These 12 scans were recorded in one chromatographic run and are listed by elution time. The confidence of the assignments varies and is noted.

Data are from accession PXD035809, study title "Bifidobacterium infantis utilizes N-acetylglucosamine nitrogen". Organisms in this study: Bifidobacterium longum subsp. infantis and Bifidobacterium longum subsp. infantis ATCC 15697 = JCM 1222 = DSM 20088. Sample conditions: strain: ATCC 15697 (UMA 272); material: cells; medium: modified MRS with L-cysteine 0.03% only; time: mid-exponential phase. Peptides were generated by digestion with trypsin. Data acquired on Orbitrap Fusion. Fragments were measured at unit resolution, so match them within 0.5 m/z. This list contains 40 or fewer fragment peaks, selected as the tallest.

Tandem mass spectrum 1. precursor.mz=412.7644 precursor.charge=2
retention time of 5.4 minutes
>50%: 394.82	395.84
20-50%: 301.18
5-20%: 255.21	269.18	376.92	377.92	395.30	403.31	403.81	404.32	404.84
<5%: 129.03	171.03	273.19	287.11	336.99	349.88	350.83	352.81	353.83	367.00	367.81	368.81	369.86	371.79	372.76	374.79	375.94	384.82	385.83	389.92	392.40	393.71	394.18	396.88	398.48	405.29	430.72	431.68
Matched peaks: no ion series assigned
Call: unknown

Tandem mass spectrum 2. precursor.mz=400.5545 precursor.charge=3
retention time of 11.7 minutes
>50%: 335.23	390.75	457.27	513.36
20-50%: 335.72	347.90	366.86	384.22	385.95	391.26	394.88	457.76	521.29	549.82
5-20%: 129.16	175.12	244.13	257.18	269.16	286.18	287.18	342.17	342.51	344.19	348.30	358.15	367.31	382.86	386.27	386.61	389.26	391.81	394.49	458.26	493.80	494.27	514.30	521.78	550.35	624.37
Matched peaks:
m/z 175.12: y1
m/z 513.36: y4
m/z 335.23: y5(2+)
m/z 521.29: y8(2+)
m/z 549.82: y9(2+)
m/z 287.18: b3
m/z 344.19: b6(2+)
m/z 269.16: b3-H2O
m/z 257.18: y4(2+) or b5-H2O(2+)
m/z 394.88: precursor-H2O(3+)
m/z 514.30: y4 iso1
Call: TGKDERPQIR
Estimated probability: 0.95
PTMs: none
Share of listed intensity explained: 36%

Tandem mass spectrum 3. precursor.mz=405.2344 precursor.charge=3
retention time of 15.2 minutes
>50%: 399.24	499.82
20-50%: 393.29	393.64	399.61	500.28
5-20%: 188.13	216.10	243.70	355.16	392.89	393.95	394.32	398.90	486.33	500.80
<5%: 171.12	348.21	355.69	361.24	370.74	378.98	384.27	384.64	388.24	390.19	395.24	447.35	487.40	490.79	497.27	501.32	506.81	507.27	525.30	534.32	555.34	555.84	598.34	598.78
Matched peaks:
m/z 555.34: b5
Call: KLSPEENRLK
Estimated probability: 0.30
Other possibilities: anything else, probability 0.70

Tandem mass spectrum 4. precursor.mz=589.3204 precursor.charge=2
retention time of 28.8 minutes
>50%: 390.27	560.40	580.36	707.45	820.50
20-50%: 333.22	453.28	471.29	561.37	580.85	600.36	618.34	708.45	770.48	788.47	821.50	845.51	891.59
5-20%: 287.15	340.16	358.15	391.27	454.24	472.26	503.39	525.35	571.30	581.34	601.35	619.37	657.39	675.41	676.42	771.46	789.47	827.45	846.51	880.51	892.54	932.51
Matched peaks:
m/z 333.22: y3
m/z 390.27: y4
m/z 503.39: y5
m/z 560.40: y6
m/z 707.45: y7
m/z 820.50: y8
m/z 891.59: y9
m/z 525.35: y11(2+)
m/z 287.15: b4
m/z 358.15: b5
m/z 471.29: b6
m/z 618.34: b7
m/z 675.41: b8
m/z 788.47: b9
m/z 845.51: b10
m/z 932.51: b11
m/z 340.16: b5-H2O
m/z 453.28: b6-H2O
m/z 600.36: b7-H2O
m/z 657.39: b8-H2O
m/z 770.48: b9-H2O
m/z 827.45: b10-H2O
m/z 580.36: precursor-H2O(2+)
m/z 391.27: y4 iso1
m/z 454.24: b6-H2O iso1
m/z 472.26: b6 iso1
m/z 561.37: y6 iso1
m/z 601.35: b7-H2O iso1
m/z 619.37: b7 iso1
m/z 708.45: y7 iso1
m/z 771.46: b9-H2O iso1
m/z 789.47: b9 iso1
m/z 821.50: y8 iso1
m/z 846.51: b10 iso1
m/z 892.54: y9 iso1
Call: GAGTALFGIGSAR
Estimated probability: 0.99
PTMs: none
Share of listed intensity explained: 92%

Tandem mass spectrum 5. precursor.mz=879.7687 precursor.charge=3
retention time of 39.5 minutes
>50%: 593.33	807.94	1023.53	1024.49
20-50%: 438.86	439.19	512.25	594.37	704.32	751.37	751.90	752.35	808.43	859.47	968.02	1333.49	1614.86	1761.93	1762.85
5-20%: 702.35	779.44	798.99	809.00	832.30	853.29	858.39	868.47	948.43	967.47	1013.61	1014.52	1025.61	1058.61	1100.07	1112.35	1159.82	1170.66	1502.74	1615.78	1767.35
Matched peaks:
m/z 439.19: y3
m/z 593.33: y5
m/z 779.44: y7
m/z 438.86: y8(2+)
m/z 1023.53: y9
m/z 512.25: y9(2+)
m/z 967.47: y17(2+)
m/z 704.32: b8
m/z 948.43: b10
m/z 751.37: b15(2+)
m/z 1614.86: b16
m/z 807.94: b16(2+)
m/z 1761.93: b17
m/z 1100.07: b22(2+)
m/z 858.39: y8-H2O
m/z 859.47: y8-NH3
m/z 798.99: b16-H2O(2+)
m/z 594.37: y5 iso1
m/z 1024.49: y9 iso1
m/z 1615.78: b16 iso1
m/z 1762.85: b17 iso1
Call: FAASAANAPFLEDPVLFPGEPGTYR
Estimated probability: 0.90
PTMs: none
Share of listed intensity explained: 64%

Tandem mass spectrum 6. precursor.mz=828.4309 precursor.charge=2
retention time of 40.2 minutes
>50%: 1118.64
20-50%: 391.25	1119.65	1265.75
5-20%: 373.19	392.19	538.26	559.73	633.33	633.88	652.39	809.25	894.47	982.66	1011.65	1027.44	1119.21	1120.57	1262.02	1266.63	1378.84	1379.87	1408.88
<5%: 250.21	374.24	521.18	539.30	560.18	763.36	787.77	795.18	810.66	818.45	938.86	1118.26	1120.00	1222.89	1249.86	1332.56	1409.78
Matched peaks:
m/z 652.39: y5
m/z 1118.64: y10
m/z 1265.75: y11
m/z 633.33: y11(2+)
m/z 1378.84: y12
m/z 391.25: b3
m/z 538.26: b4
m/z 763.36: b6
m/z 1408.88: b12
m/z 818.45: y7-H2O
m/z 373.19: b3-H2O
m/z 521.18: b4-NH3
m/z 250.21: a2
m/z 392.19: b3 iso1
m/z 539.30: b4 iso1
m/z 1266.63: y11 iso1
m/z 1379.87: y12 iso1
m/z 1409.78: b12 iso1
Call: NYLFPQGLAFAWTK
Estimated probability: 0.99
PTMs: none
Share of listed intensity explained: 66%

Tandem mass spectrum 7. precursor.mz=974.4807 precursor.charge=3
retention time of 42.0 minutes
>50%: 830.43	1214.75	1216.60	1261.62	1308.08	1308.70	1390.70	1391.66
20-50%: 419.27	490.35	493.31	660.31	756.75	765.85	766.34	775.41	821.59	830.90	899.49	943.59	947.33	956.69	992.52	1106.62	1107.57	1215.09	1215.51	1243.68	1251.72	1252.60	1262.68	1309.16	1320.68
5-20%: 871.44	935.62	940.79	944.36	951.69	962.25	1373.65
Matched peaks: no ion series assigned
Call: no reliable match

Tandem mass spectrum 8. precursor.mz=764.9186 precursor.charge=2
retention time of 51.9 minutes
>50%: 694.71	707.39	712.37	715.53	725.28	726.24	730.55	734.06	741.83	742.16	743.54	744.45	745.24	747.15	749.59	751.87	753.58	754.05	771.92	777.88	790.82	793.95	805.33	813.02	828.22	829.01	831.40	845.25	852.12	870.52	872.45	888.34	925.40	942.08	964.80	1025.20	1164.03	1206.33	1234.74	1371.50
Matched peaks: no ion series assigned
Call: unknown

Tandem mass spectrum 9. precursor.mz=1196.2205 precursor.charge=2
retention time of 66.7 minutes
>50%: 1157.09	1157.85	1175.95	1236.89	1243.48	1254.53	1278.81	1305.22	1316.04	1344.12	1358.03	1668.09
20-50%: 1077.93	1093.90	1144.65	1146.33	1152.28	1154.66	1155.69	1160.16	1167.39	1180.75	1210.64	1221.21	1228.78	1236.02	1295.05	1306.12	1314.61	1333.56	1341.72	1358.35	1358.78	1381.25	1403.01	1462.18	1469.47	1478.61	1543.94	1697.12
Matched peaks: no ion series assigned
Call: no peptide assigned

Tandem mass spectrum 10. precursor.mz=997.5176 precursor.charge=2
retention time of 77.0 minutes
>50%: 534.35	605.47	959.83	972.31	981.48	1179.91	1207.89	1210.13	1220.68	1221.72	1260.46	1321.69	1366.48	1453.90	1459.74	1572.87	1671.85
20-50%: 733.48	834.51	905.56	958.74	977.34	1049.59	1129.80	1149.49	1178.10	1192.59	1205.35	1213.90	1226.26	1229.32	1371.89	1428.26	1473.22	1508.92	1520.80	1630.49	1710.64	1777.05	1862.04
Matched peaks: no ion series assigned
Call: unknown

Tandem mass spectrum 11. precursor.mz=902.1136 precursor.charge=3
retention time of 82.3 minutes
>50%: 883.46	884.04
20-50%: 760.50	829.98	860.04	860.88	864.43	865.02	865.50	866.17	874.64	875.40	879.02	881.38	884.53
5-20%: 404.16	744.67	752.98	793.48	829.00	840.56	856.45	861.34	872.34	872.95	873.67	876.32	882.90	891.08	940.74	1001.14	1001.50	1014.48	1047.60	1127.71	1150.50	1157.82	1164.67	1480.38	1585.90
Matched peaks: no ion series assigned
Call: no peptide assigned

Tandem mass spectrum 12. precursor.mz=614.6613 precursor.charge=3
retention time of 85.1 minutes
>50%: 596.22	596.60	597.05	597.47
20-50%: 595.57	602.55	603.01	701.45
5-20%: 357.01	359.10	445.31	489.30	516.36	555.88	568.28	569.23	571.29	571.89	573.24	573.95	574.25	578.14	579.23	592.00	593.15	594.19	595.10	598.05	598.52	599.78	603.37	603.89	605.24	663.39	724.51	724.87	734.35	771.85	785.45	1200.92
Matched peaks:
m/z 489.30: y4
m/z 602.55: y5
m/z 701.45: y6
m/z 734.35: b15(2+)
Call: QIAENAGVSGDVVINTVR
Estimated probability: 0.60
Other possibilities: anything else, probability 0.40